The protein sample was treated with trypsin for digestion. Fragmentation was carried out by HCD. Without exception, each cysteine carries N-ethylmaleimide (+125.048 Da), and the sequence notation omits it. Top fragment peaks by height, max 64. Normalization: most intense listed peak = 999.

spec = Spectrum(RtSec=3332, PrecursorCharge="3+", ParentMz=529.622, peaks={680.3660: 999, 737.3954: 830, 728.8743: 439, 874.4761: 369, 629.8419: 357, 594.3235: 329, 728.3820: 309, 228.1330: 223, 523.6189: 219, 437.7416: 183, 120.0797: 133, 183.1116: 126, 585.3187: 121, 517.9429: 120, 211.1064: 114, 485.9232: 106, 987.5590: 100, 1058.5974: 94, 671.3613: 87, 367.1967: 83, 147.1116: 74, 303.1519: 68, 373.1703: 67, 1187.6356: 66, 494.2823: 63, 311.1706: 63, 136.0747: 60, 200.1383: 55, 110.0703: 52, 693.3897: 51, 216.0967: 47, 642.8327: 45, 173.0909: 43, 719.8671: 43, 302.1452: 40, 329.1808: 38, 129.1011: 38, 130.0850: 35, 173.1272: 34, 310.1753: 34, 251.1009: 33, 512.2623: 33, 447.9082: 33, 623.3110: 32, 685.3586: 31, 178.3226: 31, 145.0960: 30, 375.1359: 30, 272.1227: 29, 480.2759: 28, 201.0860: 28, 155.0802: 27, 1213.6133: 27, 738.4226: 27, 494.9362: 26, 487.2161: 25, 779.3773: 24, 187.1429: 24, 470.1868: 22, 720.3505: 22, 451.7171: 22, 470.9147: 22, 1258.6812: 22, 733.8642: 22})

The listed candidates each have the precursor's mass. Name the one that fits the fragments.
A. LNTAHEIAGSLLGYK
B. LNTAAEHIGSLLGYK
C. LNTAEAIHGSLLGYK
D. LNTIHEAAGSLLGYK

Answer: C
b and y ions matched: 12 for A, 14 for B, 16 for C and 10 for D.

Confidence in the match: almost certain
Fragment ions: 110.0703 is immonium H, 129.1011 is y1-H2O, 130.0850 is y1-NH3, 136.0747 is immonium Y, 145.0960 is TA-CO internal, 147.1116 is y1, 155.0802 is TA-H2O internal, 173.0909 is TA internal, 200.1383 is a2, 201.0860 is AE internal, 211.1064 is b2-NH3, 216.0967 is NT internal, 228.1330 is b2, 272.1227 is AEA internal, 310.1753 is y2, 311.1706 is b3-H2O, 329.1808 is b3, 367.1967 is y3, 373.1703 is TAEA internal, 437.7416 is y8(2+), 480.2759 is y4, 494.2823 is y9(2+), 523.6189 is parent-H2O(3+), 585.3187 is y11-H2O(2+), 594.3235 is y11(2+), 629.8419 is y12(2+), 671.3613 is y13-H2O(2+), 680.3660 is y13(2+), 728.3820 is y14-H2O(2+), 728.8743 is y14-NH3(2+), 874.4761 is y8, 987.5590 is y9, 1058.5974 is y10, 1187.6356 is y11, 1258.6812 is y12